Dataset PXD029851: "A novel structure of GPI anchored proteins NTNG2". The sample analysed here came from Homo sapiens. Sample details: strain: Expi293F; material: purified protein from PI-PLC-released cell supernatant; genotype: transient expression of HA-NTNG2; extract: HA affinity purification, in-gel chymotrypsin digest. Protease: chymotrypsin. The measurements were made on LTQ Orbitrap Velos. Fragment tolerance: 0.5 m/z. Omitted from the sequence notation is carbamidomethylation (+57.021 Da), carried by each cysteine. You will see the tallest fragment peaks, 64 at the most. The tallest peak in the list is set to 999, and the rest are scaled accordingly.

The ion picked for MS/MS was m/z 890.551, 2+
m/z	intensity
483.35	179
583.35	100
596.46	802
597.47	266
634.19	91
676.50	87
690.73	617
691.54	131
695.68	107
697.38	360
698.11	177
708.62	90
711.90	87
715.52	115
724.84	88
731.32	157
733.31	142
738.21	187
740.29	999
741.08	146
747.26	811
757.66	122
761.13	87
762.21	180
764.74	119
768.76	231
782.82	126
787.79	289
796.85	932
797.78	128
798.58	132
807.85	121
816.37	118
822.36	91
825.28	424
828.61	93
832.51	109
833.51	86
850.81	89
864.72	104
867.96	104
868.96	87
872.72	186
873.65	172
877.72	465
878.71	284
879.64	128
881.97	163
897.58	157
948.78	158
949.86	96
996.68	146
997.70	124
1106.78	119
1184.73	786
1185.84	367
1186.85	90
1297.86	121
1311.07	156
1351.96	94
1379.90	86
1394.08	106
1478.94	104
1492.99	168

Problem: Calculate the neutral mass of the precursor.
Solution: 1779.087 Da = 2 × (m/z − 1.00728).

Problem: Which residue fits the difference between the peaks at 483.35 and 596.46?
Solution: The difference is 113.11, which corresponds to leucine or isoleucine (L/I), residue mass 113.08.

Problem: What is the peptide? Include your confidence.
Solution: IAGKIIPAIATTTAAVVGL [almost certain]

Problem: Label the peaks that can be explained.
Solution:
832.51  y9+
1184.73  y13+
1297.86  y14+
798.58  y17++
483.35  b5+
596.46  b6+
877.72  b9+
948.78  b10+
697.38  b15++
1492.99  b16+
747.26  b16++
796.85  b17++
676.50  b7-NH3+
825.28  b18++ or y18-H2O++
597.47  b6+ iso1
878.71  b9+ iso1
949.86  b10+ iso1
1185.84  y13+ iso1

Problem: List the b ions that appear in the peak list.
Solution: b5, b6, b9, b10, b15, b16 and b17.

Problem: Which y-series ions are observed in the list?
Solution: y9, y13, y14 and y17.

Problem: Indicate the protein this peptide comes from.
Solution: Ubiquitin-like modifier-activating enzyme 1 (UBA1, P22314), residues 886 to 904.